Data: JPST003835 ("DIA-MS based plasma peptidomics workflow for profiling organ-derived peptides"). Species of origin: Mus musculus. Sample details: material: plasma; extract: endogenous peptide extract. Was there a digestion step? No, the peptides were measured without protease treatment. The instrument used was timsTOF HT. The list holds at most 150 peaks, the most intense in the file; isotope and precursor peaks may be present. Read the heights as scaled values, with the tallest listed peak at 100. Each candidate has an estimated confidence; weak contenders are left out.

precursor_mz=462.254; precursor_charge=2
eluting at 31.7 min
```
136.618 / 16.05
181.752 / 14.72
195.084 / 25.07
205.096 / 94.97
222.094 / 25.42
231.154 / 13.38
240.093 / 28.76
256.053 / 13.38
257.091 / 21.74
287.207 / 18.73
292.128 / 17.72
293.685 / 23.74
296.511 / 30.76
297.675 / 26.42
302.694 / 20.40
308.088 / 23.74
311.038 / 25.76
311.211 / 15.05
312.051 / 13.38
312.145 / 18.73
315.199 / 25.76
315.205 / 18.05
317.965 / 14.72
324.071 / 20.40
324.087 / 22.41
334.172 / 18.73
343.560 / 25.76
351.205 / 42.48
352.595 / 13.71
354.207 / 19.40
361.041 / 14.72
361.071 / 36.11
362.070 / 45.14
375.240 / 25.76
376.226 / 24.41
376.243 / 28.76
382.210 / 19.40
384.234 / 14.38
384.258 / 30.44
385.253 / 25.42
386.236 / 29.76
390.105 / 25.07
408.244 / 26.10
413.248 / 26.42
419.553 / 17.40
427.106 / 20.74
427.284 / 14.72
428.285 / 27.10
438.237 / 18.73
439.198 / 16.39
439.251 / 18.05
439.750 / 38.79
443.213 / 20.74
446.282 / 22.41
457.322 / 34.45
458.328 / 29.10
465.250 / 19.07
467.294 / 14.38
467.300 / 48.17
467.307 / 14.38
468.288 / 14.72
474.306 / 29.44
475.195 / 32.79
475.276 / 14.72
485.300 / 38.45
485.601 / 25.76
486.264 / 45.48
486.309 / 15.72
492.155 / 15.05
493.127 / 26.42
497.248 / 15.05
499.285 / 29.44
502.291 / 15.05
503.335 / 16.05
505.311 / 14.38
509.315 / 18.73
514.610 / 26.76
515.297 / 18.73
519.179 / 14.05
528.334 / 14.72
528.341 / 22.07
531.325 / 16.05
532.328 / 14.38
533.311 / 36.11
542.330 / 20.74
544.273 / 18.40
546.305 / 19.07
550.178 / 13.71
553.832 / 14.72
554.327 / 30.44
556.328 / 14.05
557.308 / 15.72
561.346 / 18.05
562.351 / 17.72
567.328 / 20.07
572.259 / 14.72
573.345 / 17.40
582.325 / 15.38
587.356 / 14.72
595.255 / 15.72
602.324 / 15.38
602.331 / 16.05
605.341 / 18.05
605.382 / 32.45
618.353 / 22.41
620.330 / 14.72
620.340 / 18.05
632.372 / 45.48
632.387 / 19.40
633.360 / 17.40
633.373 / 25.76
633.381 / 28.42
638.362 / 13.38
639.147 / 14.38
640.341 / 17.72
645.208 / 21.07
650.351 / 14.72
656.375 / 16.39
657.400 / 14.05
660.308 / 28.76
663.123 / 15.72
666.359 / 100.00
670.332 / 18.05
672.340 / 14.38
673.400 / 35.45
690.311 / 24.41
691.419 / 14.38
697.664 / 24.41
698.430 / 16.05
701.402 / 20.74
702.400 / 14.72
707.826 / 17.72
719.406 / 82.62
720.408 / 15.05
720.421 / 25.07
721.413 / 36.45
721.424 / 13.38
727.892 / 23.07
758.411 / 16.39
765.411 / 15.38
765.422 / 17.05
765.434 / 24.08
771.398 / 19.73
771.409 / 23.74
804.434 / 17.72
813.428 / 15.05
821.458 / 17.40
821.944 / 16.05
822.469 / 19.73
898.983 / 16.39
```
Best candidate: TGVKVFSW
Probability correct: 0.99
Modifications: none
Theoretical neutral mass: 922.4913 Da
Matched intensity: 22%
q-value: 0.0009
Measured neutral mass: 922.493 Da
Matched peaks:
666.359 → y5
205.096 → y1
719.406 → b7
467.300 → b5-H2O
632.372 → b6
351.205 → b7-H2O 2+
485.300 → b5
384.258 → int(GVKV)
386.236 → b4
474.306 → int(VKVF)
375.240 → int(KVF)
633.373 → b6 13C
765.434 → y6
701.402 → b7-H2O
334.172 → int(VFS)
292.128 → y2
804.434 → y7-H2O
439.198 → y3
720.408 → b7 13C
468.288 → b5-NH3
702.400 → b7-H2O 13C